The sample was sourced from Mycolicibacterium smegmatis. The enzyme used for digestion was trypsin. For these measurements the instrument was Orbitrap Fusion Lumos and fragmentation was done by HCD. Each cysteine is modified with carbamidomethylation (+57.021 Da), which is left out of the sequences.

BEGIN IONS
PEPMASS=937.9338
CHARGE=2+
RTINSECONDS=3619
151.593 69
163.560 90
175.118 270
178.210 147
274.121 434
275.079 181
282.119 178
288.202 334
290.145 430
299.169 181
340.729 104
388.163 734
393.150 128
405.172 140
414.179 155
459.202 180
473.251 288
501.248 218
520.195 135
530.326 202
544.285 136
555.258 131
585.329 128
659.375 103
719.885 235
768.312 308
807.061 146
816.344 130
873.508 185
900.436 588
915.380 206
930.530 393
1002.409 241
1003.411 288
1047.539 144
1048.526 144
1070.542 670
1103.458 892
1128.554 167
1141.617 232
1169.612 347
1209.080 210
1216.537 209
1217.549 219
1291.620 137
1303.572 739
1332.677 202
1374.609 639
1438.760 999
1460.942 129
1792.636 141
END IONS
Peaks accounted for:
- 1103.458: y9
- 1303.572: y11
- 388.163: b3
- 1374.609: y12
- 274.121: b2
- 290.145: y2
- 768.312: y6
- 1003.411: y8 isotope
- 473.251: a4
- 175.118: y1
- 1002.409: y8
- 1217.549: y10 isotope
- 501.248: b4
- 1216.537: y10
- 915.380: y7
- 275.079: int CN
- 299.169: int NLA
- 459.202: int CNLA
- 405.172: y3
- 520.195: y4
- 555.258: b5-NH3
Potential peptides:
* LCNLASITSFTFDDDR (confident)
Molecular formula: C80H123N21O29S; Calculated mass: 1873.8516 Da; Precursor mass error: +0.8 ppm; Bond coverage: 13 of 15; Measured neutral mass: 1873.853 Da